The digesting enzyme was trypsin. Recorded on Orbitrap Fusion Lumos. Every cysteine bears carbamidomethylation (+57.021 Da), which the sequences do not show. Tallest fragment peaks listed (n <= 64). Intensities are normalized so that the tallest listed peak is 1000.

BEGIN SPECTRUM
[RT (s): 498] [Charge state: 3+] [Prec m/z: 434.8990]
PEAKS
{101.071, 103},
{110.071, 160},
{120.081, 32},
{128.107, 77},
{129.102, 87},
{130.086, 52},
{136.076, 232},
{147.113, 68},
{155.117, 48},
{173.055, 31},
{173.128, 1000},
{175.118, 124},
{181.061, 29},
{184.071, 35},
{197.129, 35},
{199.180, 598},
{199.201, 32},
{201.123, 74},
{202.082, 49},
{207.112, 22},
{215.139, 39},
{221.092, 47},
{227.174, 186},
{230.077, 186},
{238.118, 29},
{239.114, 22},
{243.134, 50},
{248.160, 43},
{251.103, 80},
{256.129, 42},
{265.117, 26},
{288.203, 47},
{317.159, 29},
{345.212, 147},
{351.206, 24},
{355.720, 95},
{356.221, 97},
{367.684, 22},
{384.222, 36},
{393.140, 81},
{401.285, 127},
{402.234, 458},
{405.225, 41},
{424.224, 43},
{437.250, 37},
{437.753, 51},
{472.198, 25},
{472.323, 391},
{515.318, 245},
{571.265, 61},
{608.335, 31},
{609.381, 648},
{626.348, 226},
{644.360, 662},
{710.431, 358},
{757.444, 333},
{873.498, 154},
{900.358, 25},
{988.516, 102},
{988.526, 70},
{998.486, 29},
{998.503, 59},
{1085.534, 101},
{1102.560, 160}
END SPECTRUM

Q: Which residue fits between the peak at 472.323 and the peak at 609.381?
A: Measured gap 137.058 versus residue mass 137.059: a match to histidine (H).

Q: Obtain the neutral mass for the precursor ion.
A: Mass (neutral) 1301.675 Da, computed as (m/z − 1.00728) × 3.

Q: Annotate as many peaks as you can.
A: y1 (175.118), y2 (288.203), y3 (401.285), y4 (472.323), y5 (609.381), y6 (710.431), y6++ (355.720), y7 (873.498), y7++ (437.250), y8 (988.516), y9 (1102.560), b2 (201.123), y9-NH3 (1085.534), a2 (173.128), int. LL-CO (199.180), int. ND-CO (202.082), int. LL (227.174), int. ND (230.077), int. TH (239.114), int. YT (265.117), int. NDY (393.140), imm. H (110.071), imm. Y (136.076)

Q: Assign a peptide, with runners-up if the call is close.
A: {"TVNDYTHALLR": 0.99}

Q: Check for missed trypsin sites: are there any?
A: It has none.

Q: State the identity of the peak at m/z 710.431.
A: m/z 710.431 is due to y6, that is, the last 6 residues (THALLR), charge 1+.